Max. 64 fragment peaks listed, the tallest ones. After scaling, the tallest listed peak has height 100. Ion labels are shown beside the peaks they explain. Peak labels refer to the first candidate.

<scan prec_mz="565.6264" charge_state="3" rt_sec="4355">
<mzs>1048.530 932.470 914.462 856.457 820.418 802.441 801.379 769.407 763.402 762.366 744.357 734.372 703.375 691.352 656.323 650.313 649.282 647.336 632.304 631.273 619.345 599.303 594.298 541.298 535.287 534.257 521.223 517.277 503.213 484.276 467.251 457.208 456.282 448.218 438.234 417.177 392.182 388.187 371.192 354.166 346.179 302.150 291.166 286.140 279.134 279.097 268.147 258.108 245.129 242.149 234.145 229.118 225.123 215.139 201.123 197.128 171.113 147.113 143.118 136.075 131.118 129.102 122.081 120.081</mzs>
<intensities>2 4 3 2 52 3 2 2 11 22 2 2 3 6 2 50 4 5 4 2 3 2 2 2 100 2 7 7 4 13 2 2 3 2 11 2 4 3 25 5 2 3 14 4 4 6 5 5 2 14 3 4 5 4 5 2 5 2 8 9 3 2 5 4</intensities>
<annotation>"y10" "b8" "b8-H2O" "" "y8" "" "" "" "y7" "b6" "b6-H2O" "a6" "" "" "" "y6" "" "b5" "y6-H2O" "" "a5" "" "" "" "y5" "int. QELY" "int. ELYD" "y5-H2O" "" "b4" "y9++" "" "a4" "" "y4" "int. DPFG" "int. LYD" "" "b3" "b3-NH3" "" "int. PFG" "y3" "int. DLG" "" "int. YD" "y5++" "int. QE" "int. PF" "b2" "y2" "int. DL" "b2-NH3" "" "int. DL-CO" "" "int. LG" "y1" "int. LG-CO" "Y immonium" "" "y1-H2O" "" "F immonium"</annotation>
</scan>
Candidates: {"LQELYDLGIDPFGSK": "99%"}
PTMs: none
Calculated mass: 1693.8563 Da
Explained intensity: 88%
Bonds covered: 13 of 14
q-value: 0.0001
Precursor neutral mass: 1693.857 Da
Residues whose order the peaks leave open: L1-Q2

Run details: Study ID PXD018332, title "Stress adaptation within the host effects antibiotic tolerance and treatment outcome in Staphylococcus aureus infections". The specimen is from Staphylococcus aureus. Insoluble protein fraction digested with trypsin by microwave-assisted digestion (60°C, 30 min), dried, dissolved in 0.1% formic acid; nanoAcquity UPLC coupled to Q Exactive, HCD fragmentation. Sample conditions: extract: insoluble protein fraction, trypsin digest. Cleavage enzyme: trypsin. Instrument = Q Exactive.